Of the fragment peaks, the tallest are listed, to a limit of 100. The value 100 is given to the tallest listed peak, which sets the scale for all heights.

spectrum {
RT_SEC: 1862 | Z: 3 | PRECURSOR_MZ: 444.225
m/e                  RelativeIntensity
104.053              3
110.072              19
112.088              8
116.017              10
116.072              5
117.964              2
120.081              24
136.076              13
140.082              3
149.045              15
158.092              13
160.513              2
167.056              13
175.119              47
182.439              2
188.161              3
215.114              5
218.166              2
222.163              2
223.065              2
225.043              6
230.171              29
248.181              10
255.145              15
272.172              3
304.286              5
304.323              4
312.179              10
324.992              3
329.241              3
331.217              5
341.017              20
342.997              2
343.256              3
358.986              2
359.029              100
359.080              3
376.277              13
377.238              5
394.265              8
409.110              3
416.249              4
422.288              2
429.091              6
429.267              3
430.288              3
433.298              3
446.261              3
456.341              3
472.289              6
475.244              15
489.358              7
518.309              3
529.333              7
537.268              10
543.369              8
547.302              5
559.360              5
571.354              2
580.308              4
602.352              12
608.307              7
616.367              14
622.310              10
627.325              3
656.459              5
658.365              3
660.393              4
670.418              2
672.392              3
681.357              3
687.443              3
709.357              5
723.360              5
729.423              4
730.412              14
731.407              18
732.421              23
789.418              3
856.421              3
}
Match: [+229.1629]-FC[+57.0215]ATFYHR
Conf.: 99%
Modifications: a TMT 6/10/11-plex tag on the N-terminus and carbamidomethylation on C2
Monoisotopic mass: 1329.6491 Da
Intensity explained: 33%
Residues the ladder does not order: none
Peak annotations: immonium H (110.072), immonium R-NH3 (112.088), immonium F (120.081), immonium Y (136.076), y1-NH3 (158.092), y1 (175.119), whole tag (230.171), y2 (312.179), b1 (377.238), y3 (475.244), b2 (537.268), a3 (580.308), b3 (608.307), y4 (622.310), a4 (681.357), b4 (709.357), y5 (723.360), b5 (856.421)

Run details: The sample originates from Rattus norvegicus. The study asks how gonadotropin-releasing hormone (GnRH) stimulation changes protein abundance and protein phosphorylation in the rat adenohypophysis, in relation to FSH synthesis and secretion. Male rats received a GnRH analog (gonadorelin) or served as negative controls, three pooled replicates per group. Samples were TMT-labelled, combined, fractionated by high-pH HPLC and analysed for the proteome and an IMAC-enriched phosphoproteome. Recorded for this sample: material: adenohypophysis; multiplexed conditions: negative control and GnRH (gonadorelin) treated. Enzyme: trypsin. Setup: Q Exactive HF, HCD.